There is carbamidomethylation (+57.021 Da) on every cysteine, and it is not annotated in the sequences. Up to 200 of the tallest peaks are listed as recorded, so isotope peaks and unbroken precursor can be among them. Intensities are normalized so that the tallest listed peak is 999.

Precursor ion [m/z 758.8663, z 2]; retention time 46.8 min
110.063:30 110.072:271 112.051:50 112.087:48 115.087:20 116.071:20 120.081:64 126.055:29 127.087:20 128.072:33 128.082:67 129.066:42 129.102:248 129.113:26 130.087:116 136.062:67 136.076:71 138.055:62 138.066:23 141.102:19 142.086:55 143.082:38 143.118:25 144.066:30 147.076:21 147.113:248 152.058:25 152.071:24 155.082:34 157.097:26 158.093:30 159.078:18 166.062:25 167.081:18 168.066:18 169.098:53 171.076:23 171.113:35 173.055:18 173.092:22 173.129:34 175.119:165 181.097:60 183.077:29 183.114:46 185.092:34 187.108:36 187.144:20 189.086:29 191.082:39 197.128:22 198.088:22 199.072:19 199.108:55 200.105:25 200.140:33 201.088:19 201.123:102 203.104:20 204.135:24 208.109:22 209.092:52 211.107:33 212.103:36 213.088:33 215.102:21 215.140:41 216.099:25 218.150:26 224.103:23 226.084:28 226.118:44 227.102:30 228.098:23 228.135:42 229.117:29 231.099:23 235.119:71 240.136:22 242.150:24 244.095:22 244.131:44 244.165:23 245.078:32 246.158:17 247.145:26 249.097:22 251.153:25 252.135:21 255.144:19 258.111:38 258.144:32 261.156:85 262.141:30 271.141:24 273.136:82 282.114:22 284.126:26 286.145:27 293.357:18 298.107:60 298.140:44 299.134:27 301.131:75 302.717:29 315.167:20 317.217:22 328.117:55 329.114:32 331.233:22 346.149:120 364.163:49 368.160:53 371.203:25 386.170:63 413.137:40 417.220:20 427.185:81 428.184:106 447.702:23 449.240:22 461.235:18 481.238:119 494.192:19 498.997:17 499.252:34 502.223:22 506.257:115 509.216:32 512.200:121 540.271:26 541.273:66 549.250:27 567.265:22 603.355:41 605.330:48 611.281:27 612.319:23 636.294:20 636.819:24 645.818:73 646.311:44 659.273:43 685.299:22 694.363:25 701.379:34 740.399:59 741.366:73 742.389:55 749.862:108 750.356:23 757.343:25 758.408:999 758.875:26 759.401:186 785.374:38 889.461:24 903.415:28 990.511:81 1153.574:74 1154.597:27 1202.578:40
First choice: EPHYTFHVGTSNK 0.99
Mods: none | Bond coverage: 10 of 12 | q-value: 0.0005 | Precursor neutral mass: 1515.718 Da
Peak annotations: immonium H = 110.072, y1-H2O = 129.102, y1 = 147.113, b3-H2O = 346.149, y1-NH3 = 130.087, y5 = 506.257, prec-H2O++ = 749.862, y2 = 261.156, y9 = 990.511, y10 = 1153.574, y11++ = 645.818, immonium Y = 136.076, immonium F = 120.081, y7 = 742.389, a2 = 199.108, b2-H2O = 209.092, b3 = 364.163, y6 = 605.330, y2-NH3 = 244.131, int(VGT) = 258.144, b4-H2O = 509.216, b2 = 227.102, int(HYTF) = 549.250, y11-H2O++ = 636.819, y8 = 889.461, b7-H2O++ = 447.702, y4 = 449.240, int(VGT-H2O) = 240.136

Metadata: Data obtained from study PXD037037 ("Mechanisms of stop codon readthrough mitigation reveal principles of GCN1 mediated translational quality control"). The study's record names Caenorhabditis elegans and Homo sapiens. The proteins underwent trypsin digestion. The instrument in this experiment was Q Exactive HF; ions were fragmented by HCD.